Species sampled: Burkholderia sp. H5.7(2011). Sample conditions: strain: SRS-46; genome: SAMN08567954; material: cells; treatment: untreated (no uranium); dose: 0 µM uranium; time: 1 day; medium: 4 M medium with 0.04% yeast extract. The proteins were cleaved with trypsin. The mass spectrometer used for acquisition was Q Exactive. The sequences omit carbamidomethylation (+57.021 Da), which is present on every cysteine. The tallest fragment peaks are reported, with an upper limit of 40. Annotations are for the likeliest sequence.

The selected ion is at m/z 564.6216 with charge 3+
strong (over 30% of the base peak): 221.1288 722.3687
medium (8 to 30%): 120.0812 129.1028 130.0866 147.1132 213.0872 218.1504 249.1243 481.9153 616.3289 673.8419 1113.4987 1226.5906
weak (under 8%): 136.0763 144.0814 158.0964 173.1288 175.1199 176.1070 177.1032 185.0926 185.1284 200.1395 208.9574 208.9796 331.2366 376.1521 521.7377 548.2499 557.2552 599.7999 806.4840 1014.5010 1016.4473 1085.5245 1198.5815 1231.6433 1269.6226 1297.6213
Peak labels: 147.11 = y1+ +K | 218.15 = y2+ +A | 331.24 = y3+ +L | 806.48 = y7+ | 1231.64 = y10+ +YFD | 616.33 = y10++ | 673.84 = y11++ +D | 722.37 = y12++ +P | 481.92 = y12+++ | 249.12 = b2+ +TF | 521.74 = b8++ | 129.10 = y1-H2O+ | 130.09 = y1-NH3+ | 200.14 = y2-H2O+ | 221.13 = a2+ | 185.09 = internal PD-CO | 185.13 = internal AL | 213.09 = internal PD | 376.15 = internal PDY | 120.08 = immonium F | 136.08 = immonium Y
Possible identities:
* TFPDYFDRFTALAK (confidence 99%)
Chemical formula: C81H114N18O22
Calculated mass: 1690.8355 Da
Intensity explained: 77%
Bonds covered: 8 of 13
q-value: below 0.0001
Measured neutral mass: 1690.843 Da